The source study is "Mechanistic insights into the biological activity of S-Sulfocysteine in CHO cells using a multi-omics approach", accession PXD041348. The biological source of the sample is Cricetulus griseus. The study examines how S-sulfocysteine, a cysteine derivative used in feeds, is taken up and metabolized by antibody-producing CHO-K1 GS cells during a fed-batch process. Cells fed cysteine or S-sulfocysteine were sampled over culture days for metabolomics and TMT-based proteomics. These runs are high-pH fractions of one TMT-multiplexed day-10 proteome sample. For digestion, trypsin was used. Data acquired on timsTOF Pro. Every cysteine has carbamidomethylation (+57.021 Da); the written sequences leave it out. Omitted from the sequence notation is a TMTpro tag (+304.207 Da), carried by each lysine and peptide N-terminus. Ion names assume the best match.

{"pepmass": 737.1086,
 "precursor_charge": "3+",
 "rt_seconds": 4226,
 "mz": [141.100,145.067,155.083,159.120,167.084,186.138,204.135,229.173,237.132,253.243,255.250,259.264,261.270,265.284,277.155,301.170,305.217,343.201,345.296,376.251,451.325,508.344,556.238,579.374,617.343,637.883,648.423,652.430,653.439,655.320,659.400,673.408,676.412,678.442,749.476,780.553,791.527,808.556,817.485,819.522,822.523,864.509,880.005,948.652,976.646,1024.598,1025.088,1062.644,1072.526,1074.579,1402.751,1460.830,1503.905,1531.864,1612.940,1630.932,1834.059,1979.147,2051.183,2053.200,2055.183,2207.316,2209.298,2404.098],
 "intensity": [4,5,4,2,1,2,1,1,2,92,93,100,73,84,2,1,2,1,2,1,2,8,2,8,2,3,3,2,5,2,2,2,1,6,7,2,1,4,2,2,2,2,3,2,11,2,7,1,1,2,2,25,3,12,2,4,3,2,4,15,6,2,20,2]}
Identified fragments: 451.33 -> y1, 508.34 -> y2, 579.37 -> y3, 678.44 -> y4, 749.48 -> y5, 864.51 -> y6, 617.34 -> y11++, 1834.06 -> y14, 376.25 -> b1, 808.56 -> b2, 976.65 -> b4, 637.88 -> b8++, 673.41 -> b9++, 1460.83 -> b10, 1531.86 -> b11, 1630.93 -> b12, 880.01 -> b14++, 791.53 -> b2-NH3, 1612.94 -> b12-H2O, 780.55 -> a2, 948.65 -> a4, 2209.30 -> p
Peptide matches: {"AKPAPGSGADAVAGK": "very strong"}
Calculated mass: 2208.3048 Da | Error: -0.4 ppm | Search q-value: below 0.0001 | Neutral mass: 2208.304 Da